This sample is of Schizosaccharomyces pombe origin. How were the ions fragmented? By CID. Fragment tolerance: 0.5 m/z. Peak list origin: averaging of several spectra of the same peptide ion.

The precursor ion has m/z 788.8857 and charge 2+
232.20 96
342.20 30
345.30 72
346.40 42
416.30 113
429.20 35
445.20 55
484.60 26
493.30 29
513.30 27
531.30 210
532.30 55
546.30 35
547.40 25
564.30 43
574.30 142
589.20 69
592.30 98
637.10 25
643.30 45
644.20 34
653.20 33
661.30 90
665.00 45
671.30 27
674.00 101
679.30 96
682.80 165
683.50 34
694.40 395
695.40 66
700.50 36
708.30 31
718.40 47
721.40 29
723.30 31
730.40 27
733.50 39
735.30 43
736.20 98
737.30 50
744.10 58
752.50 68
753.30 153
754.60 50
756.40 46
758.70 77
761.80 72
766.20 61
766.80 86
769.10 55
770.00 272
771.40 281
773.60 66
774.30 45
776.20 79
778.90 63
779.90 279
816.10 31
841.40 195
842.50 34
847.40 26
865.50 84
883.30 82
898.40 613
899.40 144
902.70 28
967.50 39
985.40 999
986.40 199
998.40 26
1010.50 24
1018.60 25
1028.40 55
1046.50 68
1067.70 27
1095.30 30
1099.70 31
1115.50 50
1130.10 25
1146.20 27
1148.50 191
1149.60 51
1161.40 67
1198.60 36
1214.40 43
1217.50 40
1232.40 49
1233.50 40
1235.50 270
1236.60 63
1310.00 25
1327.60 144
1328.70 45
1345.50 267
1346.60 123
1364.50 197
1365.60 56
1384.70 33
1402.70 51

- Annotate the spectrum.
  y2: 232.20
y3: 345.30
y4: 416.30
y5: 531.30
y6: 694.40
y7: 841.40
y8: 898.40
y9: 985.40
y10: 1148.50
y11: 1235.50
y12: 1364.50
y12²⁺: 682.80
b3: 342.20
b4: 429.20
b5: 592.30
b6: 679.30
b7: 736.20
b8: 883.30
b9: 1046.50
b10: 1161.40
b12: 1345.50
b13: 1402.70
y5-H2O: 513.30
y9-H2O: 967.50
y11-H2O: 1217.50
y12-H2O²⁺: 674.00
b5-H2O: 574.30
b6-H2O: 661.30
b7-H2O: 718.40
b8-H2O: 865.50
b9-H2O: 1028.40
b12-H2O: 1327.60
b13-H2O: 1384.70
a5: 564.30
a7: 708.30
precursor-H2O²⁺: 779.90
y5+i: 532.30
y6+i: 695.40
b7+i: 737.30
y7+i: 842.50
y8+i: 899.40
y9+i: 986.40
y10+i: 1149.60
y11+i: 1236.60
b12-H2O+i: 1328.70
y12+i: 1365.60

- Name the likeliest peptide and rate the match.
  1. LVESYSGFYDAIGR 0.99